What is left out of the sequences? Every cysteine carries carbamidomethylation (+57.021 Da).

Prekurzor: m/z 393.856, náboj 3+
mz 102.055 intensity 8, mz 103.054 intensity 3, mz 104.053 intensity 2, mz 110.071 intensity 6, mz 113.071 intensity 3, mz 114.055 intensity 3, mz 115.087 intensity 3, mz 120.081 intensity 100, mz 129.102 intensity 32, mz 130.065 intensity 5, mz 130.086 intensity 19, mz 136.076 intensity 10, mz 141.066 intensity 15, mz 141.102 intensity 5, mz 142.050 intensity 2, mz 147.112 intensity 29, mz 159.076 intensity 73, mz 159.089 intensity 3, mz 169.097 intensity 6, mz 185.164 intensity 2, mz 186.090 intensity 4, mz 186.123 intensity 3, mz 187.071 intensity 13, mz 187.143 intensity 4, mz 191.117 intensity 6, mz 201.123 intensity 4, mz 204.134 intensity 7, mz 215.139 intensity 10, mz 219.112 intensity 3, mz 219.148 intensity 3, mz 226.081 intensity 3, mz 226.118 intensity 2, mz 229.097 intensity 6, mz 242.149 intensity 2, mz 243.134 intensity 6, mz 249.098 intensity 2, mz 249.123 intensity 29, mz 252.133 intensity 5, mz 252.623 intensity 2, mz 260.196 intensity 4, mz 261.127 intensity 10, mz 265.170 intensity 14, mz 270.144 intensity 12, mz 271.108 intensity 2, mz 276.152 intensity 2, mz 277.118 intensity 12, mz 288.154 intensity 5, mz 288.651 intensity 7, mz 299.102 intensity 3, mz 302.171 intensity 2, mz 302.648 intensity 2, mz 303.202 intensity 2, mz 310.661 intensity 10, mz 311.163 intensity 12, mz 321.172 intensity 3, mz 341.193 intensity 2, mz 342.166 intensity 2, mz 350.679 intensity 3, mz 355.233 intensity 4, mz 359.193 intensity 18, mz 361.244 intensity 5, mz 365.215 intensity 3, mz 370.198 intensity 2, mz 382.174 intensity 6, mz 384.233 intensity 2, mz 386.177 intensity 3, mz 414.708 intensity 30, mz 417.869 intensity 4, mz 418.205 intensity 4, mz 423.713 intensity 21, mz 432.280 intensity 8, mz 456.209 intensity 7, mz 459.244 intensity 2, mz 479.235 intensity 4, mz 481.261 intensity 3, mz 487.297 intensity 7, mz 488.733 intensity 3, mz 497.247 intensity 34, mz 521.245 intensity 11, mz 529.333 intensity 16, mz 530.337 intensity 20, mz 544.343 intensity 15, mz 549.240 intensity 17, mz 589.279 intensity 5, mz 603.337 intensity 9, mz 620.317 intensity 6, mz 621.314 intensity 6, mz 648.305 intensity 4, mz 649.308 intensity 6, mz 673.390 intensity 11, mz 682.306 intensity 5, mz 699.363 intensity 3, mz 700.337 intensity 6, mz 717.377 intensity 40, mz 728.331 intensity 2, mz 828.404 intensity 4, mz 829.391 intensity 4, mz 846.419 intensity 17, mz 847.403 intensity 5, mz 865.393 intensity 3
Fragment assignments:
* 147.112 = y1
* 204.134 = y2
* 603.337 = y5
* 302.171 = y5^2
* 717.377 = y6
* 359.193 = y6^2
* 846.419 = y7
* 423.713 = y7^2
* 497.247 = y8^2
* 187.071 = b2
* 129.102 = y1-H2O
* 130.086 = y1-NH3
* 186.123 = y2-H2O
* 350.679 = y6-NH3^2
* 828.404 = y7-H2O
* 829.391 = y7-NH3
* 414.708 = y7-H2O^2
* 488.733 = y8-NH3^2
* 159.076 = a2
* 191.117 = int. AF-CO
* 219.112 = int. AF
* 249.123 = int. FE-CO
* 277.118 = int. FE
* 102.055 = immonium E
* 120.081 = immonium F
* 159.089 = immonium W
Sequence: DAFENGRWGK (99%)
Matched intensity: 56%
Protein match: Cytosolic 10-formyltetrahydrofolate dehydrogenase (ALDH1L1, O75891)
Residues whose order the peaks leave open: D1-A2, G6-W8

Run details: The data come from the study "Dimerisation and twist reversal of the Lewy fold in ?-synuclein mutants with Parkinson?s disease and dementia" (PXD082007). The sample was obtained from Homo sapiens. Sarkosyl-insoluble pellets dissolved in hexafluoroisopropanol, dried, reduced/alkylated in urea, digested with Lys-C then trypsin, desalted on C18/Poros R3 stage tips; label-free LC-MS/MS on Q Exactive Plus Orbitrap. Sample details: material: brain; extract: sarkosyl-insoluble fraction; clinical group: Parkinson's disease; method: label-free LC-MS/MS, Q Exactive Plus. Digest: trypsin. The technique used to fragment the peptides was HCD.